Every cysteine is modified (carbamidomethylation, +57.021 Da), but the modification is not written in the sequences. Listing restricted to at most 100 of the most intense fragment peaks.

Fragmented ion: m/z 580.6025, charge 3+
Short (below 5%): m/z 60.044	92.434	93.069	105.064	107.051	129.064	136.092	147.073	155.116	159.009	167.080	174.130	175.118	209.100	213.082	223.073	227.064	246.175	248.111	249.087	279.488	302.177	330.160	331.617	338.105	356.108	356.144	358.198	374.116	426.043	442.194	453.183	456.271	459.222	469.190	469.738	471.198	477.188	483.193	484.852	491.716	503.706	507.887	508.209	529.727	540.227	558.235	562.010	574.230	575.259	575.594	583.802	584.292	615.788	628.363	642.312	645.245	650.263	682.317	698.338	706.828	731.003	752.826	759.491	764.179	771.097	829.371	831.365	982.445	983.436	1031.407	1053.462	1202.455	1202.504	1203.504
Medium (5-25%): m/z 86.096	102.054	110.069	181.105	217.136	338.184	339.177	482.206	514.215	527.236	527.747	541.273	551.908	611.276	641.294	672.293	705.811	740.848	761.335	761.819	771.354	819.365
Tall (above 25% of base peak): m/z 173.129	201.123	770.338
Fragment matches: 175.12 y1 | 338.18 y2 | 611.28 y5 | 682.32 y6 | 819.37 y7 | 982.45 y8 | 491.72 y8^2 | 1053.46 y9 | 527.24 y9^2 | 641.29 y11^2 | 705.81 y12^2 | 770.34 y13^2 | 201.12 b2 | 330.16 b3 | 574.23 b5 | 615.79 b11^2 | 575.26 y10-NH3^2 | 761.34 y13-H2O^2 | 761.82 y13-NH3^2 | 60.04 a1 | 173.13 a2 | 302.18 a3 | 209.10 HA internal | 356.11 EED-H2O internal | 374.12 EED internal | 86.10 L/I immonium | 102.05 E immonium | 110.07 H immonium
Sequences that fit:
1. SIEEDIAYHATGDYR 99%
Monoisotopic mass: 1738.7798 Da
Bond coverage: 12 of 14
Source protein: Annexin (L484_022108, W9QYY2)

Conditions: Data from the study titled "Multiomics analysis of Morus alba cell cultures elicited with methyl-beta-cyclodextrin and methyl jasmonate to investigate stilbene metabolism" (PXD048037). Sample: Morus alba. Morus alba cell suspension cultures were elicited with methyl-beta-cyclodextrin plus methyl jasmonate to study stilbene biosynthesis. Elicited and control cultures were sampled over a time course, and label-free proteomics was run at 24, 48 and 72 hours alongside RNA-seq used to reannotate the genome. Experimental condition: material: suspension culture cells; extract: total protein, phenol extraction, tryptic digest. Protease for the digest: trypsin. Instrument: 6550 iFunnel Q-TOF LC/MS; fragmentation: CID.